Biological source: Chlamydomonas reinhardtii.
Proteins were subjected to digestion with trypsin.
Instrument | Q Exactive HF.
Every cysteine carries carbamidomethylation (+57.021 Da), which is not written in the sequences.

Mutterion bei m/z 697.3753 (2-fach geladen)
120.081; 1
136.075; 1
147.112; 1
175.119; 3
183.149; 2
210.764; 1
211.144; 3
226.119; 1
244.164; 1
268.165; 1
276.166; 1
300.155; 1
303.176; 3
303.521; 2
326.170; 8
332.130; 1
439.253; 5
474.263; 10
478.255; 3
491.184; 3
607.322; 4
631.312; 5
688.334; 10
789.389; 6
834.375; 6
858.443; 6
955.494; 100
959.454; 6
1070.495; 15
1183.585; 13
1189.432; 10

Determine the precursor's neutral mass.
Take the m/z, subtract 1.00728, multiply what remains by 2, and you get 1392.736 Da.

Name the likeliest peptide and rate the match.
LPLDPGLGAAADAGR
Estimated probability: 0.98
Runners-up: nothing close

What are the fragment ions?
y1 175.12; a2 183.15; b2 211.14; int. PGL 268.17; y3 303.18; int. PLD 326.17; b4 439.25; y11^2 478.26; y7 631.31; y8 688.33; y10 858.44; y11 955.49; y13 1183.59

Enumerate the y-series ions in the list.
y1, y3, y7, y8, y10, y11 and y13.

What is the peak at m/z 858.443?
m/z 858.443 corresponds to y10, i.e. the last 10 residues (GLGAAADAGR), charge 1+.